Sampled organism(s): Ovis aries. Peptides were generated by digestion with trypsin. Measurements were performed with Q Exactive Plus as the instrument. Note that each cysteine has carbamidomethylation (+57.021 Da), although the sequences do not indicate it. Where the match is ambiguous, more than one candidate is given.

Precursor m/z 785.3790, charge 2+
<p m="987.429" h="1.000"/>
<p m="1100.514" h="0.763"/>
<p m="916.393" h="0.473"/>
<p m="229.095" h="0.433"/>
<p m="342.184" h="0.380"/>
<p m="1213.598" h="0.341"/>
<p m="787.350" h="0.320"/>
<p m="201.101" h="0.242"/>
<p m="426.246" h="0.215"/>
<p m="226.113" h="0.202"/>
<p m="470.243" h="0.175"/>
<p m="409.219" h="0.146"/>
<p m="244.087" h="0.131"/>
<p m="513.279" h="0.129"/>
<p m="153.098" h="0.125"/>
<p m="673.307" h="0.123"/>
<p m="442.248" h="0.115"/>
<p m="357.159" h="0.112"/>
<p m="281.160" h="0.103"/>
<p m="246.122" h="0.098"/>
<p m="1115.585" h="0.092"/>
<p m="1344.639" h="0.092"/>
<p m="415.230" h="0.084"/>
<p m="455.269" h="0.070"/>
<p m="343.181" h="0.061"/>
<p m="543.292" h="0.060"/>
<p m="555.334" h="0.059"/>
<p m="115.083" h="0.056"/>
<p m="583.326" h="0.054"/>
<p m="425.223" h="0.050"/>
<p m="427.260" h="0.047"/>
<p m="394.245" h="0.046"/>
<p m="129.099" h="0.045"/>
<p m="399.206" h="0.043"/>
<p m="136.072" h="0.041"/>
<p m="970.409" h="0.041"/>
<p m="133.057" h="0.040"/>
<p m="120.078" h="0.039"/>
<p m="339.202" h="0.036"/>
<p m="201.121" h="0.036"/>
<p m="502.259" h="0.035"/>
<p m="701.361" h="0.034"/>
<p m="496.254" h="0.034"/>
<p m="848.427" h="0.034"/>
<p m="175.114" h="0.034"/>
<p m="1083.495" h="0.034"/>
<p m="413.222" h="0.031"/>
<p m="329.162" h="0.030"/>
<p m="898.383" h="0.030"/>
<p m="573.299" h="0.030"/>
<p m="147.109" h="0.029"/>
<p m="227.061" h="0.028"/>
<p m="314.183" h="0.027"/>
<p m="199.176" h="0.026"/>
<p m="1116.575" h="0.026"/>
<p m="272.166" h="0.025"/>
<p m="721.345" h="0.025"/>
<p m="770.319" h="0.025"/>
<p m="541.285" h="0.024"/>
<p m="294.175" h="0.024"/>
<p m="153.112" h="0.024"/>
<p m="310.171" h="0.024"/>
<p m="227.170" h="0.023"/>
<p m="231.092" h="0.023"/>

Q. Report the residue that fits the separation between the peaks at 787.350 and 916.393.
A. Taking the difference yields 129.043, in agreement with glutamate (E), residue mass 129.043.

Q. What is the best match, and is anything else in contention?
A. GAPMLLAENCSPGPR
Est. probability: 0.99

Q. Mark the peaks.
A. 426.246 = y4; 513.279 = y5 +S; 673.307 = y6 +C; 787.350 = y7 +N; 916.393 = y8 +E; 987.429 = y9 +A; 1100.514 = y10 +L; 1213.598 = y11 +L; 1344.639 = y12 +M; 721.345 = y13 2+ +P; 357.159 = b4; 470.243 = b5 +L; 583.326 = b6 +L; 409.219 = y4-NH3; 496.254 = y5-NH3; 770.319 = y7-NH3; 898.383 = y8-H2O; 970.409 = y9-NH3; 1083.495 = y10-NH3; 329.162 = a4; 442.248 = a5; 555.334 = a6; 342.184 = internal PML; 413.222 = internal APML; 455.269 = internal PMLL

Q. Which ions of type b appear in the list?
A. b4, b5 and b6.

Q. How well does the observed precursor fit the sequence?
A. The m/z should be 785.3792 in theory, so the error is -0.3 ppm.